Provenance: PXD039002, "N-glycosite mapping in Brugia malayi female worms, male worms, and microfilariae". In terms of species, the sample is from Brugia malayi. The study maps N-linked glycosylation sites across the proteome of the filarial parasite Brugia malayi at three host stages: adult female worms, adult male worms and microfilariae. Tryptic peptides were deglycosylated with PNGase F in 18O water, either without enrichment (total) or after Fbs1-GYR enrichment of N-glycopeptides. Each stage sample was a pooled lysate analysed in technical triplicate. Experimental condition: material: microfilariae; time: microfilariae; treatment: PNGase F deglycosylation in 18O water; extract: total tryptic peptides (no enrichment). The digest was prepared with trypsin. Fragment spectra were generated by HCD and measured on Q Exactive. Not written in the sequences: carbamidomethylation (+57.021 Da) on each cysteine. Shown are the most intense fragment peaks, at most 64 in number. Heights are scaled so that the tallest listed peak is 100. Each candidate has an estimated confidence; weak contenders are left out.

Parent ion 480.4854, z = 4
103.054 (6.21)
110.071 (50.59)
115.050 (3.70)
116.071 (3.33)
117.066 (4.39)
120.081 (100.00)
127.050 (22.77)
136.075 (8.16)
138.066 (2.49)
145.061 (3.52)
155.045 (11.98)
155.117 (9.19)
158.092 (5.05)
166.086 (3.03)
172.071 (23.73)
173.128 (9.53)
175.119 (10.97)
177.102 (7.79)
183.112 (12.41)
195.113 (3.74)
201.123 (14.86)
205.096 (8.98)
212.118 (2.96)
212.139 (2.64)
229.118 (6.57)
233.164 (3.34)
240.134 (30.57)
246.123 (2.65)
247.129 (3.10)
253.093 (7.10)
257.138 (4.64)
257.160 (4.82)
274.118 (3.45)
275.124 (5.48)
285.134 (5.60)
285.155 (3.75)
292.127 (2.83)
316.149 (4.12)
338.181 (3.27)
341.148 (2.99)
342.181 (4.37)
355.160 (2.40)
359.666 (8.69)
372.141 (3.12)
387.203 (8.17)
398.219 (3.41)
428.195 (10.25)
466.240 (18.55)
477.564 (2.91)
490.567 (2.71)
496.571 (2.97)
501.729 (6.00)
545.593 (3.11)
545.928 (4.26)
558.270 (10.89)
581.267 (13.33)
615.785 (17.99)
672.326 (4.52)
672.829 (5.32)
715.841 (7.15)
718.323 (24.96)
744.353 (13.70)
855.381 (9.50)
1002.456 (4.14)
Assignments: Imm-H (110.071) | internal GS-CO (117.066) | Imm-F (120.081) | internal GS-H2O (127.050) | Imm-Y (136.075) | internal GS (145.061) | b2-NH3 (155.045) | y1-NH3 (158.092) | b2 (172.071) | internal SL-CO (173.128) | y1 (175.119) | internal FG-CO (177.102) | internal SL-H2O (183.112) | internal SL (201.123) | internal FG (205.096) | internal LD (229.118) | internal HH-CO (247.129) | internal HD (253.093) | internal FH-CO (257.138) | a3 (257.160) | internal HH (275.124) | internal FH (285.134) | b3 (285.155) | internal QY (292.127) | internal SLD (316.149) | y2 (338.181) | y5++ (359.666) | internal LFH (398.219) | y6++ (428.195) | y3 (466.240) | y11+++ (477.564) | y12+++ (496.571) | y7++ (501.729) | y13+++ (545.593) | y13+++ iso1 (545.928) | y8++ (558.270) | y4 (581.267) | y9++ (615.785) | y10++ (672.326) | y10++ iso1 (672.829) | y11++ (715.841) | y5 (718.323) | y12++ (744.353) | y6 (855.381) | y7 (1002.456)
Proposed peptide: GNIFGSLDLFHHDQYR (prob. 99%)
Calculated mass: 1917.9122 Da
Matched intensity: 84%
Cleavages seen: 14 of 15
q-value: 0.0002
Source protein: Bm6398, isoform b (Bm6398, A0A0J9XUJ1)
Location: 544-559
Taxon: Brugia malayi